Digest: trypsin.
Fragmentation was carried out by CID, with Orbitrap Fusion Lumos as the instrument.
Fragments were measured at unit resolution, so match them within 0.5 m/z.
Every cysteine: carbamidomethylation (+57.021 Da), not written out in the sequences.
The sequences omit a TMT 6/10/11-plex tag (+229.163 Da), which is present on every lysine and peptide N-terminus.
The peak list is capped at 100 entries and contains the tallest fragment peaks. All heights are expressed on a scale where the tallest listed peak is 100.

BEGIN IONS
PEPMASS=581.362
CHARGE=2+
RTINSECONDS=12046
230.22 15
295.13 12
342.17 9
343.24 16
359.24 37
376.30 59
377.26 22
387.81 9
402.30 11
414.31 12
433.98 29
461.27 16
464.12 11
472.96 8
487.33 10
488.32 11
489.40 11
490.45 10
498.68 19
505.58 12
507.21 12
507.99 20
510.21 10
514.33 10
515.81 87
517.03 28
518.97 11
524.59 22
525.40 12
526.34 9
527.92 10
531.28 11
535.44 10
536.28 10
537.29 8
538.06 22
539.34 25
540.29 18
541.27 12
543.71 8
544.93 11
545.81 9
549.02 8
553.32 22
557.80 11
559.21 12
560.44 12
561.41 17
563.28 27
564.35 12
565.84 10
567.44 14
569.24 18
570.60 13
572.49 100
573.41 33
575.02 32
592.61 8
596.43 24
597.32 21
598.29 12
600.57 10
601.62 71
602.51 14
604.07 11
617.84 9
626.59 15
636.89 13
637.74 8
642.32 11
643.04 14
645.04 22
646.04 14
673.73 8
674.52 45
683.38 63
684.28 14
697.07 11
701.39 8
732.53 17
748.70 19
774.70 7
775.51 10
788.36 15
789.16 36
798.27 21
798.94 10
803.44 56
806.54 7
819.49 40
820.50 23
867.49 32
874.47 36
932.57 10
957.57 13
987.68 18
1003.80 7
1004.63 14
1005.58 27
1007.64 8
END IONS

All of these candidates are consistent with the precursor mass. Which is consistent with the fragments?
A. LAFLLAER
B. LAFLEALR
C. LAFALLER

Answer: B
For the b and y ions, the match counts are 9 for A, 12 for B and 7 for C.

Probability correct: 99%
Fragment assignments: y3 359.24 | y4 488.32 | y5 601.62 | y7 819.49 | b1 343.24 | b2 414.31 | b3 561.41 | b4 674.52 | b5 803.44 | b6 874.47 | b7 987.68 | parent-H2O(2+) 572.49 | y5 M+1 602.51 | y7 M+1 820.50